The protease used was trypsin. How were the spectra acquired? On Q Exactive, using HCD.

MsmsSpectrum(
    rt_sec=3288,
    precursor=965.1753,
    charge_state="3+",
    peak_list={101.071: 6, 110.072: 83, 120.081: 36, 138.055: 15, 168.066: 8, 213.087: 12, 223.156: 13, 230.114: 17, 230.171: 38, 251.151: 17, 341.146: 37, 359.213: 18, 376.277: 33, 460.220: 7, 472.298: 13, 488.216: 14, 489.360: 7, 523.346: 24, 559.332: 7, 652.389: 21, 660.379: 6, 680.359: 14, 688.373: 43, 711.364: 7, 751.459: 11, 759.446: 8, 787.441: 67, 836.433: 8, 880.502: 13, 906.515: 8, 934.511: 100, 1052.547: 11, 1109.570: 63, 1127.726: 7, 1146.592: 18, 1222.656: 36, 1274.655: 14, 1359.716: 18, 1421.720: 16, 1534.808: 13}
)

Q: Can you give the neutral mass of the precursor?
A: Multiplying (m/z − 1.00728) by 3 gives a neutral mass of 2892.504 Da.

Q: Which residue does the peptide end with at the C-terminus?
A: That is lysine (K).

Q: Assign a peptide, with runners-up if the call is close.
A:
1) [+229.1629]-EISEVFPDQFIHLGGDEVEFK[+229.1629] (secure)

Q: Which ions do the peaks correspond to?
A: {"Imm-Q": 101.071, "Imm-H": 110.072, "Imm-F": 120.081, "int. PD": 213.087, "int. IH-28": 223.156, "tag ion": 230.171, "int. IH": 251.151, "int. PDQ": 341.146, "b1": 359.213, "y1": 376.277, "b2": 472.298, "int. FPDQ": 488.216, "y2": 523.346, "b3": 559.332, "y3": 652.389, "a4": 660.379, "y10^2": 680.359, "b4": 688.373, "y4": 751.459, "a5": 759.446, "b5": 787.441, "b12^2": 836.433, "y5": 880.502, "a6": 906.515, "b6": 934.511, "y7": 1052.547, "y8": 1109.570, "b8": 1146.592, "y9": 1222.656, "b9": 1274.655, "y10": 1359.716, "b10": 1421.720, "b11": 1534.808}

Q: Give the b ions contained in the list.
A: b1, b2, b3, b4, b5, b6, b8, b9, b10, b11 and b12.

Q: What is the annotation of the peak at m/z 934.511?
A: The m/z 934.511 peak is b6, meaning the first 6 residues (EISEVF), charge 1+.